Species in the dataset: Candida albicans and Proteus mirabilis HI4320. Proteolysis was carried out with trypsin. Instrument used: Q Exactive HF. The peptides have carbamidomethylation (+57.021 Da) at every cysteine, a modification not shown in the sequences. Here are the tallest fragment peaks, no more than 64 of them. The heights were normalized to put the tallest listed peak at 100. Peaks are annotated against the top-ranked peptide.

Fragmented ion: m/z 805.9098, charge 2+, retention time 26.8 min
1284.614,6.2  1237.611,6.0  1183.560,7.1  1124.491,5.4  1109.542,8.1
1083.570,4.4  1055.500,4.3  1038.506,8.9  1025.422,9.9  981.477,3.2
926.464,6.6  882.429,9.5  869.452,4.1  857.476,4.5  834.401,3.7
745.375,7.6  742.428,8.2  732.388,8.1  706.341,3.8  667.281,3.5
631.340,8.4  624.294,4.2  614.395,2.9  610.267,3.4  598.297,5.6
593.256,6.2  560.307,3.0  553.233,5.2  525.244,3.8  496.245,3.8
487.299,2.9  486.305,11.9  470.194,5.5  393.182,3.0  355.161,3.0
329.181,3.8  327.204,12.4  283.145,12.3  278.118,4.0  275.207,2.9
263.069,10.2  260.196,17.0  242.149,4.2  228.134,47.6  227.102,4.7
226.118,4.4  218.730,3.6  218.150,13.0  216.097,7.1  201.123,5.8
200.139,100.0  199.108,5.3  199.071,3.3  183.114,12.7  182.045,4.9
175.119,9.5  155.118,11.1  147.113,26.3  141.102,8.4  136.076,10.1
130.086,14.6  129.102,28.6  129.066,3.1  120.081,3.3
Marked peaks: internal GA 129.066, y1-H2O 129.102, y1-NH3 130.086, y1 147.113, internal VT-H2O 183.114, a2 200.139, internal VT 201.123, b2 228.134, y2 260.196, b3 327.204, internal VTGA 329.181, y5 560.307, y6 631.340, y7 732.388, y8 869.452, y9 926.464, y10 1055.500, y11-NH3 1109.542, y12 1183.560, y13 1284.614
Peptide matches:
1. NIVTGAEGHTANADIK (99%)
Modifications: none
Precursor mass error: -0.6 ppm
Backbone bonds with an ion: 11 of 15
Precursor neutral mass: 1609.805 Da
Stretches of unproven order: N1-I2, G5-A6, N12-D14